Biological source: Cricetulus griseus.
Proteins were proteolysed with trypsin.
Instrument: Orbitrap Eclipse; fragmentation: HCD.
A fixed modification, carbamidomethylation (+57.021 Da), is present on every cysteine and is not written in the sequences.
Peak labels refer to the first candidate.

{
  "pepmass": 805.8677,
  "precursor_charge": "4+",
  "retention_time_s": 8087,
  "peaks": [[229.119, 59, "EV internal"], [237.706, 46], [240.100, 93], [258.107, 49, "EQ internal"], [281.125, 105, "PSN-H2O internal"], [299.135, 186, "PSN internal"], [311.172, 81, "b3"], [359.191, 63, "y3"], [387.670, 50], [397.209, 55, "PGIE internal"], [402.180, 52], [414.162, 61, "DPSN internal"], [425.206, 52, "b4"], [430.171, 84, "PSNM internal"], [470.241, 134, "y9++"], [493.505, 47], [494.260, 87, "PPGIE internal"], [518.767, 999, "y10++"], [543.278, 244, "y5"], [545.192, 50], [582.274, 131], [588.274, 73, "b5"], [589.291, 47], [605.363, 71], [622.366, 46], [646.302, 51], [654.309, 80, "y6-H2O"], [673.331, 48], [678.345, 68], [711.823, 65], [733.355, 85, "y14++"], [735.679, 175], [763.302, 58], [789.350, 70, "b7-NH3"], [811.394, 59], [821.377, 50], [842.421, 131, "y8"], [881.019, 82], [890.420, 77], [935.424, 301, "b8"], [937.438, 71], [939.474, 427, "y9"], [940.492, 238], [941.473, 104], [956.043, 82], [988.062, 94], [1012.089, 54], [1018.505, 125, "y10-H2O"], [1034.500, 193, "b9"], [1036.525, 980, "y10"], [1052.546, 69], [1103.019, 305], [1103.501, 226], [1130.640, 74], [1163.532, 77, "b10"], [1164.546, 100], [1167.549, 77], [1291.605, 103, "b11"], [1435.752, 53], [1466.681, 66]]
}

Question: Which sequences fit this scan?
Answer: NPVNYFAEVEQMAFDPSNMPPGIEPSPDK, probability 99%

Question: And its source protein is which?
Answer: Catalase (Cat, G3GYY6), residues 349 to 377.